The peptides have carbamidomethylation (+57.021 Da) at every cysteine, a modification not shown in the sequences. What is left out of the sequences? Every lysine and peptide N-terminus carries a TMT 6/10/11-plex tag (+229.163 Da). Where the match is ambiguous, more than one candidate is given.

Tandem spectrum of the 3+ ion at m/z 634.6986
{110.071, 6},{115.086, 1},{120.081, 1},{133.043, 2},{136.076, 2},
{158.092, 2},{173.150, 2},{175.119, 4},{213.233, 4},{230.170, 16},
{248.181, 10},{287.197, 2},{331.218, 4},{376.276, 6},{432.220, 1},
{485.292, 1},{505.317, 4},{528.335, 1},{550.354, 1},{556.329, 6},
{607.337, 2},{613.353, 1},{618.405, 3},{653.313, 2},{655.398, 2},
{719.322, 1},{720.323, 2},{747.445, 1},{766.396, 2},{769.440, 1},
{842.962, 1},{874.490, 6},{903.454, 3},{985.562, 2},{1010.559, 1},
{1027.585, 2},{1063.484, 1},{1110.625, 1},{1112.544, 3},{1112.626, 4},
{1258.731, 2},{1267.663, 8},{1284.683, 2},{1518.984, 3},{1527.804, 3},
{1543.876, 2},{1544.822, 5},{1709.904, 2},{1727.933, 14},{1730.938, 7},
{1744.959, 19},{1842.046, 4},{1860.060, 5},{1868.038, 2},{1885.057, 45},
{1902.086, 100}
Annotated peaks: 230.170 -> cleaved tag; 331.218 -> a1; 376.276 -> y1; 505.317 -> y2; 618.405 -> y3; 747.445 -> y4; 1010.559 -> b6-NH3; 1027.585 -> b6; 1258.731 -> y8; 1267.663 -> b8-NH3; 1284.683 -> b8; 1543.876 -> y10; 1902.086 -> prec
Peptide: ERENLRQEIEK
Certainty: high
Mods: only the fixed ones
Chemical formula: C75[13C]8H142N22[15N]2O26
Error: +0.2 ppm
Matched intensity: 44%
Cleavages seen: 7 of 10
Source protein: Desmoplakin (DSP, P15924)
Organism: Homo sapiens
Neutral mass: 1901.074 Da
Residues the ladder does not order: R2-E3, N4-R6

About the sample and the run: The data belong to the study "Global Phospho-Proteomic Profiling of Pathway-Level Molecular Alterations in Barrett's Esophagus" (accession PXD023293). Taxonomy: Homo sapiens. Recorded for this sample: material: esophageal biopsy; multiplexed: Barrett's esophagus, paired adjacent normal and non-Barrett's control biopsies. Enzymatic digestion was performed using trypsin. Measurements were performed with Q Exactive HF-X as the instrument. Fragment m/z values are singly charged equivalents where a charge could be assigned, and as recorded otherwise.